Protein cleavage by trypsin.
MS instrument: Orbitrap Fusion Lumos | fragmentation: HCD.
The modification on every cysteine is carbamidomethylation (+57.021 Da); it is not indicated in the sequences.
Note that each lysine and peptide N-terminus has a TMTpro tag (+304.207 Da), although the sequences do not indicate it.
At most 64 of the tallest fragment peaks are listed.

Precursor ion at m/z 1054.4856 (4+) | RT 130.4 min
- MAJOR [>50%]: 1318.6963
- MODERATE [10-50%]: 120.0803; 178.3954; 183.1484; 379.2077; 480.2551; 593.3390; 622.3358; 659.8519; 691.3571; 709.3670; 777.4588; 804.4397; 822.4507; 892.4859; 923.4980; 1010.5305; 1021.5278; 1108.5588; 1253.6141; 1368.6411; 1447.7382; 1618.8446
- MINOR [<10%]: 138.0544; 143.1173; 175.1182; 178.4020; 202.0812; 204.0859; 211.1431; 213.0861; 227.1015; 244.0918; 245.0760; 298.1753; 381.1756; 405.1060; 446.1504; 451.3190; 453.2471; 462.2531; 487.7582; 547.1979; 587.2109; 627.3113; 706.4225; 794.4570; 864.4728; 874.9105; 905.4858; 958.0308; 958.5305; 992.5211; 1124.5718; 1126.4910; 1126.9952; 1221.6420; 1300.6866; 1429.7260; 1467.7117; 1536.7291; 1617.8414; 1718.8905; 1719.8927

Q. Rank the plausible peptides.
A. TSESITSNEDVS[+79.9663]PDVCDEFTGIEPLSEDAIITGFR
Confidence in the match: near certain, 99%

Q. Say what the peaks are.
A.
175.12: y1+
379.21: y3+
480.26: y4+
593.34: y5+
706.42: y6+
777.46: y7+
892.49: y8+
1021.53: y9+
1108.56: y10+
1221.64: y11+
1318.70: y12+
659.85: y12++
1447.74: y13+
1617.84: y15+
1718.89: y16+
622.34: b3+
709.37: b4+
822.45: b5+
923.50: b6+
1010.53: b7+
1124.57: b8+
1253.61: b9+
1368.64: b10+
1467.71: b11+
1300.69: y12-H2O+
1429.73: y13-H2O+
691.36: b4-H2O+
804.44: b5-H2O+
905.49: b6-H2O+
992.52: b7-H2O+
1536.73: b12-H3PO4+
794.46: a5+
183.15: internal-PL-CO
202.08: internal-SN
211.14: internal-PL
213.09: internal-PD
227.10: internal-EP
244.09: internal-NE
245.08: internal-ED
298.18: internal-PLS
405.11: internal-CDE
446.15: internal-SNED
587.21: internal-PDVCD
120.08: immonium F
1618.84: y15+ M+1
1719.89: y16+ M+1